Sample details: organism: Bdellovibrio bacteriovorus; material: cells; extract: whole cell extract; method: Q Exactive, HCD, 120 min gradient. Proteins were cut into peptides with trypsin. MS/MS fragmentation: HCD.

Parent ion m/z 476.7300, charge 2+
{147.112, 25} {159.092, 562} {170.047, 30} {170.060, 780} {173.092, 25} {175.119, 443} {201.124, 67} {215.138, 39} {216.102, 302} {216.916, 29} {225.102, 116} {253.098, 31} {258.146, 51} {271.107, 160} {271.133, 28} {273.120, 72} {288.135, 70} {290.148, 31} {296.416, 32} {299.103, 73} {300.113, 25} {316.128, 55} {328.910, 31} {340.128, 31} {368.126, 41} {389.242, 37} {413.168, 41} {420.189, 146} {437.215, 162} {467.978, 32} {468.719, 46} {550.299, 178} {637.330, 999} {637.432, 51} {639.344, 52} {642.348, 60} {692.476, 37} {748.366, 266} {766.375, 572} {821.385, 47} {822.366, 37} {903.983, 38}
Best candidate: WESLFDR
Assignment confidence: secure
Lower-ranked matches: n/a
Elemental formula: C44H61N11O13; Monoisotopic mass: 951.4450 Da; Intensity explained: 61%; Bond coverage: 6 of 6; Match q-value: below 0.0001; Order taken from the database: none
Identified fragments:
159.092 imm W
175.119 y1
201.124 internal-SL
273.120 y2-NH3
288.135 a2
290.148 y2
316.128 b2
420.189 y3-NH3
437.215 y3
550.299 y4
637.330 y5
748.366 y6-H2O
766.375 y6